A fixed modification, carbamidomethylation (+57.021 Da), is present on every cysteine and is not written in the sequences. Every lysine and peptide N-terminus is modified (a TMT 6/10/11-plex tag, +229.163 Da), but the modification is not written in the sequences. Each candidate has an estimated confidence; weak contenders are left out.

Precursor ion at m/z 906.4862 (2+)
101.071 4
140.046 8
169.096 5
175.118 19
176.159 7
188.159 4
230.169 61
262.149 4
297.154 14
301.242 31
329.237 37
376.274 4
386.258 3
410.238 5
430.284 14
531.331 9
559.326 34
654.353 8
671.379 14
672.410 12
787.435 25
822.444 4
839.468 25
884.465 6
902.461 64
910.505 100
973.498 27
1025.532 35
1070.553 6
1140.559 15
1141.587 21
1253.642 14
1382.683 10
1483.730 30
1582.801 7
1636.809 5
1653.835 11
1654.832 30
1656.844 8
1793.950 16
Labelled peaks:
y1: 175.118
y2: 262.149
y6: 671.379
y8: 839.468
y9: 910.505
y10: 1025.532
y11: 1140.559
y12: 1253.642
y13: 1382.683
y14: 1483.730
b1: 329.237
b2: 430.284
b3: 559.326
b4: 672.410
b5: 787.435
b6: 902.461
b7: 973.498
b8: 1070.553
b9: 1141.587
y6-NH3: 654.353
y8-NH3: 822.444
a1: 301.242
a3: 531.331
int AP: 169.096
int PAQ: 297.154
int PAQL: 410.238
immonium Q: 101.071
tag ion: 230.169
Suggested sequence: VTEIDDAPAPAQLSR (confidence 0.99)
Modified residues: only the fixed ones; Molecular formula: C75[13C]4H131N20[15N]O27; Backbone bonds with an ion: 11 of 14; Taxon: Nematostella vectensis; Order not shown by the fragments: P10-L13

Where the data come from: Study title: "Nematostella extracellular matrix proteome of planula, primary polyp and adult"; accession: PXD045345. Sample species: Nematostella vectensis. Experimental condition: material: decellularized mesoglea (extracellular matrix). Digestion protease: trypsin. Which instrument? Q Exactive.